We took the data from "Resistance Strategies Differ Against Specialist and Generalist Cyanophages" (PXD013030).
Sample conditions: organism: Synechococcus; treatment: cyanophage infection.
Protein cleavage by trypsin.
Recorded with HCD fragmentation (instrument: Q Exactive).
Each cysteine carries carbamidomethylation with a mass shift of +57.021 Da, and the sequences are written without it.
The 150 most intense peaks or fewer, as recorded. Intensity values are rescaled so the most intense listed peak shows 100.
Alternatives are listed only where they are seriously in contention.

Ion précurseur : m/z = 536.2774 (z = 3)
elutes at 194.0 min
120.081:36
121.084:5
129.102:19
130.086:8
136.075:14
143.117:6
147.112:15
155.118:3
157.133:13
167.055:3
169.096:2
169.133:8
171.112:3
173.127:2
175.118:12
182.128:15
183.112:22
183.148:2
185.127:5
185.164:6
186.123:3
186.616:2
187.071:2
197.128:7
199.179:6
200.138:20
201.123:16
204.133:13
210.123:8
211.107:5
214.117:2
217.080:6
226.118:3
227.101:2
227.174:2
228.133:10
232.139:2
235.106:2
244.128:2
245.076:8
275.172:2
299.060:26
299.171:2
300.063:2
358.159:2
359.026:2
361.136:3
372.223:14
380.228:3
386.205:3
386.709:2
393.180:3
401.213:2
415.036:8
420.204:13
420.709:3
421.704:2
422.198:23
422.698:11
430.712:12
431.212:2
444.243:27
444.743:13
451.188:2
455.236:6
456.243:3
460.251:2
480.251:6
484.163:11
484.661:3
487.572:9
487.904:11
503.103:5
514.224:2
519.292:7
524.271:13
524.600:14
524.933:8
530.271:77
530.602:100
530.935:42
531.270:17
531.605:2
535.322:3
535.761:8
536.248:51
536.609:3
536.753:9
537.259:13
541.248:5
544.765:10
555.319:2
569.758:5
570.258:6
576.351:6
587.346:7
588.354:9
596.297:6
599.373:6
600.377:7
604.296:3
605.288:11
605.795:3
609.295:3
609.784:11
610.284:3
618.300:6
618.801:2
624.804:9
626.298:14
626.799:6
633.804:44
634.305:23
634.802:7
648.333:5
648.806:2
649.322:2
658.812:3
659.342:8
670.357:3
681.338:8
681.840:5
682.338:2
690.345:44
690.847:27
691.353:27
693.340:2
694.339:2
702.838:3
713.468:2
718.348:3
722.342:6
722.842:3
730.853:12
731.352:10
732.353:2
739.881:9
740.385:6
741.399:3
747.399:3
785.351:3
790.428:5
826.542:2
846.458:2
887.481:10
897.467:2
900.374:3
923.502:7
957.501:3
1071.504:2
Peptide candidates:
1. QVIGPVLDVEFPAGK plus a potassium ion in place of a proton (+37.956 Da), site not determined (probable)
Precursor neutral mass: 1605.810 Da
Fragment ions: 120.08 = immonium F, 121.08 = immonium F isotope, 129.10 = y1-H2O, 130.09 = y1-NH3, 143.12 = internal-IG-CO, 147.11 = y1, 169.10 = internal-PA, 169.13 = internal-PV-CO, 171.11 = internal-IG, 186.12 = y2-H2O, 186.62 = y4^2, 197.13 = internal-PV, 200.14 = a2, 204.13 = y2, 210.12 = b2-H2O, 211.11 = b2-NH3, 226.12 = internal-PAG, 228.13 = b2, 275.17 = y3, 372.22 = y4, 380.23 = b4-H2O, 519.29 = y5, 530.27 = p-H2O^3, 530.60 = p-NH3^3, 530.94 = p-NH3^3 isotope, 531.27 = p-NH3^3 2nd isotope, 531.61 = p-NH3^3 3rd isotope, 576.35 = b6-H2O, 596.30 = y11-H2O^2, 605.29 = y11^2, 605.80 = y11^2 isotope, 624.80 = y12-H2O^2, 633.80 = y12^2, 634.31 = y12^2 isotope, 634.80 = y12^2 2nd isotope, 648.33 = y6, 681.34 = y13-H2O^2, 681.84 = y13-H2O^2 isotope, 682.34 = y13-H2O^2 2nd isotope, 690.35 = y13^2, 690.85 = y13^2 isotope, 691.35 = y13^2 2nd isotope, 739.88 = y14^2, 740.39 = y14^2 isotope, 747.40 = y7, 900.37 = y8, 1071.50 = b10-NH3